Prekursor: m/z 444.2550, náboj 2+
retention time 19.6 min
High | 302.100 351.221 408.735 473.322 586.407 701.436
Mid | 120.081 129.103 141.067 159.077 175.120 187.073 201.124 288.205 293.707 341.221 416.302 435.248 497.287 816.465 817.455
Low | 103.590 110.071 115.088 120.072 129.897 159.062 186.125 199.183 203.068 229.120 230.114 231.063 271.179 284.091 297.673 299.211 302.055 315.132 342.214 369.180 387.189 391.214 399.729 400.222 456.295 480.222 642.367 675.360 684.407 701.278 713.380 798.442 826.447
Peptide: ADDLGKIR [very strong]
Mods: none
Calculated mass: 886.4872 Da
Share of listed intensity explained: 84%
Bonds covered: 7 of 7
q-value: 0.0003
From protein: Outer membrane protein assembly factor BamA (bamA, A0A4P6HHS7)
Residues: 266-273
Cleavage: one end was not made by the enzyme
Assigned peaks:
159.08	a2+
175.12	y1+
186.13	GK internal
187.07	b2+
201.12	DL-CO internal
203.07	DD-CO internal
229.12	DL internal
231.06	DD internal
271.18	y2-NH3+
284.09	b3-H2O+
288.21	y2+
293.71	y5++
299.21	LGK internal
302.10	b3+
342.21	y6-H2O++
351.22	y6++
399.73	y7-H2O++
400.22	y7-NH3++
408.74	y7++
416.30	y3+
435.25	parent-H2O++
456.30	y4-NH3+
473.32	y4+
586.41	y5+
684.41	y6-NH3+
701.44	y6+
713.38	b7+
816.47	y7+

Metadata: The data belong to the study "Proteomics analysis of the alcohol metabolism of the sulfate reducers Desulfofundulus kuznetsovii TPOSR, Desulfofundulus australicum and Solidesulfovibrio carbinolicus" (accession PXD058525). Sample conditions: material: cells; genotype: wild type; treatment: electron donor: ethanol; dose: 20 mM; medium: sulfate basal medium with cobalt and vitamin B12; time: mid-exponential phase. Proteins were proteolysed with trypsin. How were the spectra acquired? On Orbitrap Exploris 480, using HCD.